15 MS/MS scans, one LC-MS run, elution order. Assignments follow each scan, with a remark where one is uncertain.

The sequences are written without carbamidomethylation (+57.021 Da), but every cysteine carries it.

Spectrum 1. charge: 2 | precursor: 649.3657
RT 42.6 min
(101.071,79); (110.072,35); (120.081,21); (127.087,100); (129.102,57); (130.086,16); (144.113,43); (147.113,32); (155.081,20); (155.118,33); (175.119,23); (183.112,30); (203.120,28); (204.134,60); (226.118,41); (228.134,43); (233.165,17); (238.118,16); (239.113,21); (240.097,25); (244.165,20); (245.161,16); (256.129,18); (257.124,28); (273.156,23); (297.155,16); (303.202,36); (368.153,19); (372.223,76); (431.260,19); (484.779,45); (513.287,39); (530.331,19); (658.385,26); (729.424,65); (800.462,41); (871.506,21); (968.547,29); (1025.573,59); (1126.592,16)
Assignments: 147.113 [y1+ +K], 204.134 [y2+ +G], 303.202 [y3+ +V], 431.260 [y4+ +Q], 530.331 [y5+ +V], 658.385 [y6+ +Q], 729.424 [y7+ +A], 800.462 [y8+ +A], 871.506 [y9+ +A], 968.547 [y10+ +P], 484.779 [y10++], 1025.573 [y11+ +G], 513.287 [y11++], 273.156 [b2+ +[Carbamyl]-KT], 129.102 [y1-H2O+], 130.086 [y1-NH3+], 256.129 [b2-NH3+], 144.113 [a1+], 245.161 [a2+], 127.087 [GP-CO internal], 155.081 [GP internal], 226.118 [GPA internal], 228.134 [QV internal], 297.155 [GPAA internal], 101.071 [imm Q]
Possible sequences:
* [Carbamyl]-KTGPAAAQVQVGK (confidence 99%)

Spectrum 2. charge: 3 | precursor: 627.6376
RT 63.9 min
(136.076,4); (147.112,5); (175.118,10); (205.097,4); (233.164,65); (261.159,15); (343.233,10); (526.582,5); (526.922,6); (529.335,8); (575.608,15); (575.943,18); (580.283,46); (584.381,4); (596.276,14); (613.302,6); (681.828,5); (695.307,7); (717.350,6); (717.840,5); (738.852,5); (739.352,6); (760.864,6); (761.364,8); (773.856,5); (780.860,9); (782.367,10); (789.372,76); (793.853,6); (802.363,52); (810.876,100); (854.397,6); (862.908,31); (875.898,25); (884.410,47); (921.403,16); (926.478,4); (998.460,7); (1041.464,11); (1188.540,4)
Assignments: 175.118 [y1+ +R], 580.283 [y5+], 695.307 [y6+ +D], 921.403 [y8+ +PE], 596.276 [y10++ +NR], 717.350 [y12++ +NK], 760.864 [y13++ +S], 789.372 [y14++ +G], 526.582 [y14+++], 862.908 [y15++ +F], 575.608 [y15+++], 780.860 [y14-NH3++], 854.397 [y15-NH3++], 136.076 [imm Y], 575.943 [y15+++ isotope], 761.364 [y13++ isotope]
Possible sequences:
* [Carbamyl]-IFGSNKNRPEDYQGGR (confidence 75%)
* IFGSNK[Carbamyl]NRPEDYQGGR (confidence 25%)
The doubt is over which residue is modified.

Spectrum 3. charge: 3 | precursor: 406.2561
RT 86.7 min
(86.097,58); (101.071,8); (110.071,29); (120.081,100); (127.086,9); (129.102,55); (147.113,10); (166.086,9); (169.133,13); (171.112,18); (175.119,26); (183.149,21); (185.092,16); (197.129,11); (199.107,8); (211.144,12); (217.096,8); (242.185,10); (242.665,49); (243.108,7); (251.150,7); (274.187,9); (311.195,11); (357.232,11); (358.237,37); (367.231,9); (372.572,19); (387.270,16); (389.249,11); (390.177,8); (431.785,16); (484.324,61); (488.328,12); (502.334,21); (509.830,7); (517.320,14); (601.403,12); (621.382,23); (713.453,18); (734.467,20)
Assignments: 175.119 [y1+ +R], 274.187 [y2+ +V], 387.270 [y3+ +L], 484.324 [y4+ +P], 242.665 [y4++], 621.382 [y5+ +H], 311.195 [y5++], 734.467 [y6+ +I], 431.785 [y7++ +K], 488.328 [y8++ +L], 358.237 [y9+++ +P], 183.149 [PL-CO internal], 211.144 [PL internal], 242.185 [LK internal], 251.150 [IH internal], 86.097 [imm L/I], 110.071 [imm H]
Possible sequences:
* [Carbamyl]-TPLKIHPLVR (confidence 99%)

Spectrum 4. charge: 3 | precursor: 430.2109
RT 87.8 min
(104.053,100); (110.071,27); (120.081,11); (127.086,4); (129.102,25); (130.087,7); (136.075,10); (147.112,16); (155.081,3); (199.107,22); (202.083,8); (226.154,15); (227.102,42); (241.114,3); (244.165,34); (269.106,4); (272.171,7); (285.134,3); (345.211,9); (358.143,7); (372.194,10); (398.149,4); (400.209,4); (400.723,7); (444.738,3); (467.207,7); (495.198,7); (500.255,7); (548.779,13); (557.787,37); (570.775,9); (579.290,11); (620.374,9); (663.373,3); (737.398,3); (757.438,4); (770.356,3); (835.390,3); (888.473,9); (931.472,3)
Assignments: 147.112 [y1+ +K], 244.165 [y2+ +P], 345.211 [y3+ +T], 620.374 [y5+ +FK], 757.438 [y6+ +H], 888.473 [y7+ +M], 444.738 [y7++], 557.787 [y9++ +PE], 372.194 [y9+++], 129.102 [y1-H2O+], 130.087 [y1-NH3+], 226.154 [y2-H2O+], 500.255 [y8-H2O++], 548.779 [y9-H2O++], 199.107 [TP internal], 227.102 [PE internal], 269.106 [MH internal], 285.134 [HF internal], 358.143 [PEM internal], 398.149 [EMH internal], 495.198 [PEMH internal], 104.053 [imm M], 110.071 [imm H], 120.081 [imm F]
Possible sequences:
* [Carbamyl]-MPEMHFKTPK (confidence 99%)

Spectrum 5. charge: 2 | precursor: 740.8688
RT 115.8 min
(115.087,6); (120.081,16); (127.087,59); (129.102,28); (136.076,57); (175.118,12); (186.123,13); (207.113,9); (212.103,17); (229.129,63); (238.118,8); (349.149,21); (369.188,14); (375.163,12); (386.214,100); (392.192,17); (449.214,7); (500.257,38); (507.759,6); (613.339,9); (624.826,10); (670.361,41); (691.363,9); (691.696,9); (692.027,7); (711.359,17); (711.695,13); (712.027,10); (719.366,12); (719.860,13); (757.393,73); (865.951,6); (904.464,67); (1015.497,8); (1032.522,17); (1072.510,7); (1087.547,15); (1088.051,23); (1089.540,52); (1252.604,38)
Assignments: 175.118 [y1+ +R], 386.214 [y4+ +PGG], 500.257 [y5+ +N], 613.339 [y6+ +L], 670.361 [y7+ +G], 757.393 [y8+ +S], 904.464 [y9+ +F], 1032.522 [y10+ +Q], 1089.540 [y11+ +G], 1252.604 [y12+ +Y], 229.129 [b2+ +[Carbamyl]-GK], 392.192 [b3+ +Y], 449.214 [b4+ +G], 369.188 [y4-NH3+], 1015.497 [y10-NH3+], 507.759 [y10-H2O++], 1072.510 [y11-NH3+], 212.103 [b2-NH3+], 375.163 [b3-NH3+], 349.149 [YGQ internal], 120.081 [imm F], 136.076 [imm Y]
Possible sequences:
* [Carbamyl]-GKYGQFSGLNPGGR (confidence 99%)

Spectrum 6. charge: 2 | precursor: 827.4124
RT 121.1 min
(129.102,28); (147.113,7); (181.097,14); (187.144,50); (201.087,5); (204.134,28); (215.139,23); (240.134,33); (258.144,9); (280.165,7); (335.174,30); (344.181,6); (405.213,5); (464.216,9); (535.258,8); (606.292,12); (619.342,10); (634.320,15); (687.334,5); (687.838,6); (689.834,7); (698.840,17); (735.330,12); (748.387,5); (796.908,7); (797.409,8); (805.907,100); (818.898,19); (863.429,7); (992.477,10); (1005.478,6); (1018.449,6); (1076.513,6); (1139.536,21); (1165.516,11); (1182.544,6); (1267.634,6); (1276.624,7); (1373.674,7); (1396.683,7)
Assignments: 147.113 [y1+ +K], 204.134 [y2+ +G], 335.174 [y3+ +M], 464.216 [y4+ +E], 535.258 [y5+ +A], 606.292 [y6+ +A], 735.330 [y7+ +E], 863.429 [y8+ +K], 992.477 [y9+ +E], 1139.536 [y10+ +F], 1267.634 [y11+ +K], 634.320 [y11++], 1396.683 [y12+ +E], 698.840 [y12++], 258.144 [b2+ +[Carbamyl]-TI], 129.102 [y1-H2O+], 689.834 [y12-H2O++], 240.134 [b2-H2O+], 818.898 [precursor-NH3++], 201.087 [EA internal], 405.213 [EKF internal]
Possible sequences:
* [Carbamyl]-TIEKFEKEAAEMGK (confidence 99%)

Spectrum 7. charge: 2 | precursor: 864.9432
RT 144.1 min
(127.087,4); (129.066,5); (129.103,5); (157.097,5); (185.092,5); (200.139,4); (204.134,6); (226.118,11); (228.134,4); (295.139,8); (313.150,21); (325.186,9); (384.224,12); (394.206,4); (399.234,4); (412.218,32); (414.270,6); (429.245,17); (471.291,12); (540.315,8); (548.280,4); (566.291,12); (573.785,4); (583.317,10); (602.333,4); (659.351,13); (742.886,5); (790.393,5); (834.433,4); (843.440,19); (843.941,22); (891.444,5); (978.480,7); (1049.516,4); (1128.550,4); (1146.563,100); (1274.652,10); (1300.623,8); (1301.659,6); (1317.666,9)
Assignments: 204.134 [y2+ +GK], 414.270 [y4+ +PL], 471.291 [y5+ +G], 602.333 [y6+ +M], 659.351 [y7+ +G], 790.393 [y8+ +M], 891.444 [y9+ +T], 978.480 [y10+ +S], 1049.516 [y11+ +A], 1146.563 [y12+ +P], 573.785 [y12++], 1317.666 [y13+ +K[Carbamyl]], 185.092 [b2+ +SP], 313.150 [b3+ +Q], 412.218 [b4+ +V], 583.317 [b5+ +K[Carbamyl]], 129.103 [y1-H2O+], 1128.550 [y12-H2O+], 1300.623 [y13-NH3+], 295.139 [b3-H2O+], 394.206 [b4-H2O+], 566.291 [b5-NH3+], 157.097 [a2+], 384.224 [a4+], 200.139 [QV-CO internal], 226.118 [PQ internal], 228.134 [QV internal], 325.186 [PQV internal], 399.234 [QVK[Carbamyl] internal]
Possible sequences:
* SPQVK[Carbamyl]PASTMGMGPLGK (confidence 99%)

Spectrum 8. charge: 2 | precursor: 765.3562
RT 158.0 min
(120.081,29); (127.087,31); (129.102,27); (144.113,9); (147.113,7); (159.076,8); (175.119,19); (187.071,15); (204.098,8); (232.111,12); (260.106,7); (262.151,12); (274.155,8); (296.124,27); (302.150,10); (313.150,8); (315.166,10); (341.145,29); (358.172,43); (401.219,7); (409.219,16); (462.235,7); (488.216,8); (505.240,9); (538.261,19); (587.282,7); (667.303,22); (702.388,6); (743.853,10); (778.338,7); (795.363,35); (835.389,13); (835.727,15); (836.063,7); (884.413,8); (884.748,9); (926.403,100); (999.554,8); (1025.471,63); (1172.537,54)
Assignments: 175.119 [y1+ +R], 262.151 [y2+ +S], 409.219 [y3+ +F], 538.261 [y4+ +E], 667.303 [y5+ +E], 795.363 [y6+ +Q], 926.403 [y7+ +M], 1025.471 [y8+ +V], 1172.537 [y9+ +F], 358.172 [b3+ +[Carbamyl]-GEK], 505.240 [b4+ +F], 778.338 [y6-NH3+], 341.145 [b3-NH3+], 488.216 [b4-NH3+], 587.282 [b5-NH3+], 232.111 [MQ-CO internal], 260.106 [MQ internal], 120.081 [imm F]
Possible sequences:
* [Carbamyl]-GEKFVMQEEFSR (confidence 98%)

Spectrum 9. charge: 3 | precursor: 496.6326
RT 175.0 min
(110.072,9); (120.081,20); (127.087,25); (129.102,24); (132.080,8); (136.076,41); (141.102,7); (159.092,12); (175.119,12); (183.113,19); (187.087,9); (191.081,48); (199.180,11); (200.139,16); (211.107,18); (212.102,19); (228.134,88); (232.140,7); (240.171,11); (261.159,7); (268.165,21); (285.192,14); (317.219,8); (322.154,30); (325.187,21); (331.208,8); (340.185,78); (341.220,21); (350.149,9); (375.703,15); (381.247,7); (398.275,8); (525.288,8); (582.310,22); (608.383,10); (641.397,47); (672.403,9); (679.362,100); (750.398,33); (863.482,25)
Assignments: 175.119 [y1+ +R], 232.140 [y2+ +G], 331.208 [y3+ +V], 525.288 [y5+ +GH], 582.310 [y6+ +G], 679.362 [y7+ +P], 340.185 [y7++], 750.398 [y8+ +A], 375.703 [y8++], 863.482 [y9+ +L], 228.134 [b2+ +LN], 341.220 [b3+ +I], 211.107 [b2-NH3+], 200.139 [a2+], 212.102 [PGG internal], 285.192 [LK[Carbamyl] internal], 398.275 [ILK[Carbamyl] internal], 110.072 [imm H]
Possible sequences:
* LNILK[Carbamyl]LAPGGHVGR (confidence 60%)
* [Carbamyl]-LNILKLAPGGHVGR (confidence 35%)
The doubt is over which residue is modified.

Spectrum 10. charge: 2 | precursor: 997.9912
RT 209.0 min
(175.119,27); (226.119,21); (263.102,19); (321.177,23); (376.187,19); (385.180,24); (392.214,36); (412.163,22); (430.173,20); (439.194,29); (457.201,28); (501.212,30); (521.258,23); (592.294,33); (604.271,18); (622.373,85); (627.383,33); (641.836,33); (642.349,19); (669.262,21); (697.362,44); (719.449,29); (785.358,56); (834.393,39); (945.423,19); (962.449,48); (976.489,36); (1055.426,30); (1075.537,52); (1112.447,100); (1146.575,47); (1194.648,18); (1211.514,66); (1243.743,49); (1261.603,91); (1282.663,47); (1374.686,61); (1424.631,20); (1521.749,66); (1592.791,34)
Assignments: 321.177 [y3+ +SSK], 392.214 [y4+ +A], 521.258 [y5+ +E], 592.294 [y6+ +A], 834.393 [y8+ +NQ], 962.449 [y9+ +Q], 1075.537 [y10+ +L], 1146.575 [y11+ +A], 1261.603 [y12+ +D], 1374.686 [y13+ +L], 1521.749 [y14+ +F], 1592.791 [y15+ +A], 945.423 [y9-NH3+], 385.180 [b4-H2O+], 457.201 [b5-NH3+], 604.271 [b6-NH3+], 376.187 [FLD internal]
Possible sequences:
* [Carbamyl]-SGSKAFLDALQNQAEASSK (confidence 75%)
* SGSK[Carbamyl]AFLDALQNQAEASSK (confidence 25%)
The doubt is over which residue is modified.

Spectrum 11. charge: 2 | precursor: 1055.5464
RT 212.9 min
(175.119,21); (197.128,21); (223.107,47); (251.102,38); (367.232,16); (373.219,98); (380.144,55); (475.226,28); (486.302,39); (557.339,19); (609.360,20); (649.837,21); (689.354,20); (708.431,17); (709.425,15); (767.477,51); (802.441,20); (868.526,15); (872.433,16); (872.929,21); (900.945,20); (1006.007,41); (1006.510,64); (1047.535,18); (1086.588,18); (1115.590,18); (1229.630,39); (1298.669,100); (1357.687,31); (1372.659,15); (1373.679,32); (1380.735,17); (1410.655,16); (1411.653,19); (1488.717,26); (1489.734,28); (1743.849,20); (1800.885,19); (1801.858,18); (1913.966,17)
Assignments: 175.119 [y1+ +R], 373.219 [y3+ +PT], 486.302 [y4+ +L], 557.339 [y5+ +A], 767.477 [y7+ +PL], 868.526 [y8+ +T], 1115.590 [y10+ +CS], 1229.630 [y11+ +N], 1357.687 [y12+ +Q], 1488.717 [y13+ +M], 1743.849 [y16+ +PSA], 872.433 [y16++], 1800.885 [y17+ +G], 900.945 [y17++], 1913.966 [y18+ +L], 1006.007 [y19++ +P], 197.128 [b2+ +VP], 367.232 [b4+ +LG], 872.929 [y16++ isotope], 1006.510 [y19++ isotope]
Possible sequences:
* VPLGPSAMQNCSTPLALPTR (confidence 99%)

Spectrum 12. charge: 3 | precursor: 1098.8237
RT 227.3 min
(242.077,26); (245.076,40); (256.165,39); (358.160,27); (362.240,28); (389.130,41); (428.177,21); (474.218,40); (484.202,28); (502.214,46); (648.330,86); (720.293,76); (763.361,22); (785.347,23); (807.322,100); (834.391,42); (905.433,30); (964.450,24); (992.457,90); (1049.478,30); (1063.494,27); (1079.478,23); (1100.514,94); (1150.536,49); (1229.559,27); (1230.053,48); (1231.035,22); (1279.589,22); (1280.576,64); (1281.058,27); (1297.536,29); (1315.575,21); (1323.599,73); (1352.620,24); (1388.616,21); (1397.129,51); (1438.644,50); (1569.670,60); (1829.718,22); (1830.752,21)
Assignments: 362.240 [y3+ +SKK], 648.330 [y6+ +GND], 763.361 [y7+ +N[Deamidated]], 834.391 [y8+ +A], 905.433 [y9+ +A], 992.457 [y10+ +S], 1063.494 [y11+ +A], 1150.536 [y12+ +S], 1438.644 [y15+ +SSN], 1569.670 [y16+ +M], 785.347 [y16++], 1049.478 [y21++], 1229.559 [y24++ +CVT], 1323.599 [y26++ +ST], 1397.129 [y27++ +F], 389.130 [b4+], 502.214 [b5+ +L], 1388.616 [y27-NH3++], 242.077 [b3-H2O+], 484.202 [b5-H2O+], 474.218 [a5+], 245.076 [DE internal], 358.160 [DEL internal], 1230.053 [y24++ isotope]
Possible sequences:
* GSDELFSTCVTNGPFIMSSNSASAAN[Deamidated]GNDSKK (confidence 90%)

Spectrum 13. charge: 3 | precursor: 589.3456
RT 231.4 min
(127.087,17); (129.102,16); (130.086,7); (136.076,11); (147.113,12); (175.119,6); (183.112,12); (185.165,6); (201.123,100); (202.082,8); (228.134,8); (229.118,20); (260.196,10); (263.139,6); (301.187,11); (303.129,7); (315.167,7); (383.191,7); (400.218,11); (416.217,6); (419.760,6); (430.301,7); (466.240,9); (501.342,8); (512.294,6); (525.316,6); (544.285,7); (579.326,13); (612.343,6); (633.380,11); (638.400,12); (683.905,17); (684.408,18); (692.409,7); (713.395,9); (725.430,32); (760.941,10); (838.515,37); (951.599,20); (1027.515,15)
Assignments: 147.113 [y1+ +K], 260.196 [y2+ +L], 430.301 [y4+ +GI], 501.342 [y5+ +A], 638.400 [y6+ +H], 725.430 [y7+ +S], 838.515 [y8+ +L], 419.760 [y8++], 951.599 [y9+ +L], 633.380 [y12++ +SNL], 683.905 [y13++ +T], 400.218 [b3+ +[Carbamyl]-DLK], 129.102 [y1-H2O+], 130.086 [y1-NH3+], 383.191 [b3-NH3+], 512.294 [b9-H2O++], 303.129 [TSN internal], 315.167 [SNL internal], 416.217 [TSNL internal], 684.408 [y13++ isotope]
Possible sequences:
* [Carbamyl]-DLKTSNLLLSHAGILK (confidence 95%)

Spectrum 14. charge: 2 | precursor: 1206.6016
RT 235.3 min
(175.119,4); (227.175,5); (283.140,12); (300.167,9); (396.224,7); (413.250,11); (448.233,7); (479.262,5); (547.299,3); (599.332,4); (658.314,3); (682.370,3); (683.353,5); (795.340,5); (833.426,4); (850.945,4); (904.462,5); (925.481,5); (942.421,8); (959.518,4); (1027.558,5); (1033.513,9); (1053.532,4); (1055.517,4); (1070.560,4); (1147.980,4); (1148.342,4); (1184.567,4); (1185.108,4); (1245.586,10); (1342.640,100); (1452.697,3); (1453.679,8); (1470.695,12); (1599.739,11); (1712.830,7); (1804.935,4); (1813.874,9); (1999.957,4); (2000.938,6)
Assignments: 175.119 [y1+ +R], 448.233 [y3+ +CL], 547.299 [y4+ +V], 833.426 [y8+], 904.462 [y9+ +A], 1033.513 [y10+ +E], 1245.586 [y12+ +PD], 1342.640 [y13+ +P], 1470.695 [y14+ +Q], 1599.739 [y15+ +E], 1712.830 [y16+ +L], 1813.874 [y17+ +T], 1999.957 [y18+ +W], 300.167 [b2+ +[Carbamyl]-KQ], 413.250 [b3+ +I], 599.332 [b4+ +W], 1070.560 [b8+], 1452.697 [y14-H2O+], 1453.679 [y14-NH3+], 283.140 [b2-NH3+], 396.224 [b3-NH3+], 682.370 [b5-H2O+], 683.353 [b5-NH3+], 925.481 [b7-NH3+], 1053.532 [b8-NH3+]
Possible sequences:
* [Carbamyl]-KQIWTLEQPPDEAGSAAVCLR (confidence 99%)

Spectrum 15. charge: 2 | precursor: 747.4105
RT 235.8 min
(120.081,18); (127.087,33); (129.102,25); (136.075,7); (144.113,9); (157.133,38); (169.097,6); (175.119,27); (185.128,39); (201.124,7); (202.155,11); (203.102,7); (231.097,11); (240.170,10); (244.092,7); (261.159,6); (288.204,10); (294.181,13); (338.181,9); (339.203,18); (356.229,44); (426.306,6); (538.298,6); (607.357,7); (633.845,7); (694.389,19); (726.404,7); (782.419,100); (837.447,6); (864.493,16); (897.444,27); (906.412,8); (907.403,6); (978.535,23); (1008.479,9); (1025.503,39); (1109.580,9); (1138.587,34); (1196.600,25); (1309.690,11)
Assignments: 175.119 [y1+ +R], 338.181 [y2+ +Y], 538.298 [y4+ +SL], 782.419 [y6+ +PF], 897.444 [y7+ +D], 1025.503 [y8+ +Q], 1138.587 [y9+ +L], 633.845 [y10++ +K], 356.229 [b3+ +[Carbamyl]-LAK], 1008.479 [y8-NH3+], 339.203 [b3-NH3+], 694.389 [b6-H2O+], 129.102 [a1+], 201.124 [SL internal], 244.092 [QD internal], 120.081 [imm F], 136.075 [imm Y]
Possible sequences:
* [Carbamyl]-LAKLQDPFSLYR (confidence 98%)

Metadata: Species: Homo sapiens. Nuclear extracts pulled down with allele-specific DNA baits, dimethyl labelled or label-free, digested; nanoLC-MS/MS on Q Exactive. Nuclear proteome by FASP and strong anion exchange fractionation, 4 h gradient. The sample: strain: LoVo. Proteolysis was carried out with trypsin. The technique used to fragment the peptides was HCD.